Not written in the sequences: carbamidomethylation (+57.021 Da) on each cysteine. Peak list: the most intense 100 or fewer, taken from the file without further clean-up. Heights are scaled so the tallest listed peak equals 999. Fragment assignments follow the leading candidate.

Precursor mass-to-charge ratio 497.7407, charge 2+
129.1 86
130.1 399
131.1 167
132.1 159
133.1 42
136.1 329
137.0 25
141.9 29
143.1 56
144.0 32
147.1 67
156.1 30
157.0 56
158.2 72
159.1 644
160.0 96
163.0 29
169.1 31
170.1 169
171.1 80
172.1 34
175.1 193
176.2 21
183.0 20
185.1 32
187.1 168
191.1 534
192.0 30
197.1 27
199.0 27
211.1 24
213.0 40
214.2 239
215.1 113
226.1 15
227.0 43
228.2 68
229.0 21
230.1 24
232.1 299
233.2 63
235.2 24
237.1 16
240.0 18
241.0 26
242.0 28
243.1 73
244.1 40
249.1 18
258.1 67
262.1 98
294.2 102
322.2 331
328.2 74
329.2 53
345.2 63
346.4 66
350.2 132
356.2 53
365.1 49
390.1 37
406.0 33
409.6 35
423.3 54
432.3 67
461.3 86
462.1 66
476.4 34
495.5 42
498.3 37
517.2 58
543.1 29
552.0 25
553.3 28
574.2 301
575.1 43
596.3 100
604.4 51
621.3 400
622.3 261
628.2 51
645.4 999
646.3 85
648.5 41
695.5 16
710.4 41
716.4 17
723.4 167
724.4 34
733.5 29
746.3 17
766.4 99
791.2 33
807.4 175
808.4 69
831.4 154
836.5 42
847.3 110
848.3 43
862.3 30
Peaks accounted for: 175.1 is y(1), 517.2 is y(4), 574.2 is y(5), 645.4 is y(6), 831.4 is y(7), 350.2 is b(2), 322.2 is a(2), 159.1 is immonium W, 646.3 is y(6) isotope
Candidates:
1. YWAGNLDR (99%)
Calculated monoisotopic mass: 993.4668 Da
Precursor error: +0.0 ppm
Explained intensity: 29%
Bond coverage: 5 of 7
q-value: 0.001
Protein match: 5-methyltetrahydropteroyltriglutamate--homocysteine methyltransferase (metE, A0R6Q9)
Protein positions: 40-47
Protein's organism: Mycolicibacterium smegmatis

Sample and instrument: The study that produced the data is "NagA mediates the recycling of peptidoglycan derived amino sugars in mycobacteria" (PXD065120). The sample under study is from Mycolicibacterium smegmatis. Recorded for this sample: material: whole cells; medium: Middlebrook 7H9; time: mid-exponential phase (OD600 0.8); genotype: nagA deletion mutant. The protein sample was treated with trypsin for digestion. Data were collected on Orbitrap Fusion. The fragment scans are low resolution (about ±0.5 m/z).